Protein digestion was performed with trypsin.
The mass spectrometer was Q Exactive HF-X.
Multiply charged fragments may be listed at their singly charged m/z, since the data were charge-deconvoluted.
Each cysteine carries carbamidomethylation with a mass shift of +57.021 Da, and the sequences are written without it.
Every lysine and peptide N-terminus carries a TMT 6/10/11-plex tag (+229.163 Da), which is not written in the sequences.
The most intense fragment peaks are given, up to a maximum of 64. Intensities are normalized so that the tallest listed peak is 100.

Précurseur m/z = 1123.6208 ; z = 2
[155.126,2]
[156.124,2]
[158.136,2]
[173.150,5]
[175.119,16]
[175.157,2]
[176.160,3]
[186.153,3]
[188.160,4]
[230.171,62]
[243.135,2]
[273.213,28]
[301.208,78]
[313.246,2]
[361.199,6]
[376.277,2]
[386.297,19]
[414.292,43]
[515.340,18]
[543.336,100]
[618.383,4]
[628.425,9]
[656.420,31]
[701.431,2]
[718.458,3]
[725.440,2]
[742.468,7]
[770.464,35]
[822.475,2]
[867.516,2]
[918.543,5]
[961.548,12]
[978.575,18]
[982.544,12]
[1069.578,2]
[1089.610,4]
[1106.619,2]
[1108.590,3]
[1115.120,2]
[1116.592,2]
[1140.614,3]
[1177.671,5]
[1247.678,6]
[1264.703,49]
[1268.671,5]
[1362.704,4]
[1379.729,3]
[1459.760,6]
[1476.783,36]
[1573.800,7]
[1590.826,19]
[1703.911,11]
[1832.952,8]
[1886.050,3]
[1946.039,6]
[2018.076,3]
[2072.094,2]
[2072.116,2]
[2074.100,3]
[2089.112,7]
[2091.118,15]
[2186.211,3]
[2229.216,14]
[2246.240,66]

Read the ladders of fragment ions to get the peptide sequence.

The precursor's neutral mass is 2245.227 Da, given m/z 1123.6208 and charge 2+.

y ladder as read from the C-terminus, with water plus a proton (19.018) as the base:
y1 175.119: +156.101 = R
y2 361.199: +186.080 = W
y3 718.458: +357.259 = K(+229.16)
y5 978.575: +260.117 = a gap (could be L/I + M(+15.99), or P + Y, in either order)
y7 1177.671: +199.096 = a gap (could be A + Q, in either order)
y8 1264.703: +87.032 = S
y9 1379.729: +115.026 = D
y10 1476.783: +97.054 = P
y11 1590.826: +114.043 = N
y12 1703.911: +113.085 = L/I
y13 1832.952: +129.041 = E
y14 1946.039: +113.087 = L/I
MH+ exceeds the last y ion by 300.20, corresponding to A with the terminal +229.16

b ladder (N-terminus first), start = proton (1.007):
b1 301.208: +300.201 = A with the terminal +229.16
b2 414.292: +113.084 = L/I
b3 543.336: +129.044 = E
b4 656.420: +113.084 = L/I
b5 770.464: +114.044 = N
b6 867.516: +97.052 = P
b7 982.544: +115.028 = D
b8 1069.578: +87.034 = S
b9 1140.614: +71.036 = A
b10 1268.671: +128.057 = Q
b? 1886.050: +617.379 = an unassigned stretch
b? 2072.116: +186.066 = W
The last b ion falls 156.11 short of MH+ minus water, which corresponds to R

The steps fix ALELNPDSAQ[260.117 Da]KWR, where a mass stands for residues that they leave open. Leu and Ile weigh the same, so both are written L.

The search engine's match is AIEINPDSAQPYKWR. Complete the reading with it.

260.117: PY, 260.116 by calculation
Its calculated mass is 2245.226 Da, and the precursor gives 2245.227.

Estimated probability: 99%
Fragment ions: y1 +R (175.119) | y2 +W (361.199) | y3 +K (718.458) | y5 +PY (978.575) | y7 +AQ (1177.671) | y8 +S (1264.703) | y9 +D (1379.729) | y10 +P (1476.783) | y11 +N (1590.826) | y12 +I (1703.911) | y13 +E (1832.952) | y14 +I (1946.039) | b1 +A (301.208) | b2 +I (414.292) | b3 +E (543.336) | b4 +I (656.420) | b5 +N (770.464) | b6 +P (867.516) | b7 +D (982.544) | b8 +S (1069.578) | b9 +A (1140.614) | b10 +Q (1268.671) | b13 +PYK (1886.050) | b14 +W (2072.116) | y3-NH3 (701.431) | y5-NH3 (961.548) | y6-NH3 (1089.610) | y8-NH3 (1247.678) | y9-NH3 (1362.704) | y10-NH3 (1459.760) | y11-NH3 (1573.800) | a1 (273.213) | a2 (386.297) | a3 (515.340) | a4 (628.425) | a5 (742.468) | precursor-NH3 2+ (1115.120) | precursor (2246.240) | internal IE (243.135) | internal PYK (618.383) | tag ion (230.171)